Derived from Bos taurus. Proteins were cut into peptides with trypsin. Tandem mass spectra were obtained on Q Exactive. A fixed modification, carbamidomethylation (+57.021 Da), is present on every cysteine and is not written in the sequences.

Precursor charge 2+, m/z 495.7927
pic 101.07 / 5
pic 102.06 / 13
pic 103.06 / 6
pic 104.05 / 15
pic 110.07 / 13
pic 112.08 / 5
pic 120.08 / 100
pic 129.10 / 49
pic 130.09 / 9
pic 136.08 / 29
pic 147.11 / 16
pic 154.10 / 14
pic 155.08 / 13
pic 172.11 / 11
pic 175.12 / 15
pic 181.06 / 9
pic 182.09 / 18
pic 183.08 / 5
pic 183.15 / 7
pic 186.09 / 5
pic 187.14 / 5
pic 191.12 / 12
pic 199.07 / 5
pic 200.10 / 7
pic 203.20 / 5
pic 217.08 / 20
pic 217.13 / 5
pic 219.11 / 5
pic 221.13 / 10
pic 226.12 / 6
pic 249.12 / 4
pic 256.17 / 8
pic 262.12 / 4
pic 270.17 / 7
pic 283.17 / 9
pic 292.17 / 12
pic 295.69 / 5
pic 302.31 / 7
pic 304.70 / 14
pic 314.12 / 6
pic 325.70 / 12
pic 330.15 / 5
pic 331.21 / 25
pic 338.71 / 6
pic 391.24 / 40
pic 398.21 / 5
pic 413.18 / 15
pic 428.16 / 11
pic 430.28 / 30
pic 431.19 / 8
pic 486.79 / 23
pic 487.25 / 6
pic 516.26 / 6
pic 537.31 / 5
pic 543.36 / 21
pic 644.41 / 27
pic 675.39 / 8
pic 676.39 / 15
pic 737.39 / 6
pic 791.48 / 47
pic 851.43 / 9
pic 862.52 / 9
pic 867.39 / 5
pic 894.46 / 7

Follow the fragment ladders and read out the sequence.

The 2+ precursor at m/z 495.7927 corresponds to a neutral mass of 989.571 Da.

The y ions, taken from the C-terminus, build up from water plus a proton (19.018):
y1 175.12: +156.10 = R
y? 331.21: +156.09 = maybe R, or G + V; order not shown
y? 430.28: +99.07 = V
y? 543.36: +113.08 = L/I
y? 644.41: +101.05 = T
y? 791.48: +147.07 = F
y? 862.52: +71.04 = A
Final y -> MH+: 128.06 = Q

The steps fix QAFTLV(156.09 Da)R, where a mass stands for residues that they leave open. L is written for L/I.

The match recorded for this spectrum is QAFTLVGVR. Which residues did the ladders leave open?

The gap of 156.09 is GV, calculated 156.090.
The whole peptide comes to 989.566 Da, against 989.571 measured.

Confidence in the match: 99%
Annotation:
a1 101.07
imm. F 120.08
a2 172.11
y1 175.12
b2-H2O 182.09
b2-NH3 183.08
internal AF-CO 191.12
b2 200.10
internal AF 219.11
internal FT-CO 221.13
internal FT 249.12
internal VGV 256.17
b3-NH3 330.15
y3 331.21
y4 430.28
b4-NH3 431.19
precursor-H2O^2 486.79
y5 543.36
y6 644.41
y7 791.48
y8 862.52